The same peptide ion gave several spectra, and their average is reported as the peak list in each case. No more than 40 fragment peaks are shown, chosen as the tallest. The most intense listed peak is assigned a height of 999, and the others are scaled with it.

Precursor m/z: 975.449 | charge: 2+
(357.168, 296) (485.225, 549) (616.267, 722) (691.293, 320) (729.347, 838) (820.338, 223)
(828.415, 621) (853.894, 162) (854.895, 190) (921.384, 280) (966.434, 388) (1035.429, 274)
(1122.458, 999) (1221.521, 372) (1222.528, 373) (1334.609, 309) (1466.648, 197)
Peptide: DGALQMLVSNTEYDEHK
Match confidence: high
Lower-ranked matches: n/a
PTMs: none | Calculated mass: 1948.8837 Da | Bonds covered: 10 of 16
Matched peaks:
y9	1122.458
b7	729.347
b6	616.267
b8	828.415
b5	485.225
prec-H2O^2+	966.434
y10 iso1	1222.528
y10	1221.521
y5	691.293
y11	1334.609
b4	357.168
y7	921.384
y8	1035.429
y6	820.338
y14^2+	853.894

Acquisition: Sample: Zea mays. Acquired with CID fragmentation.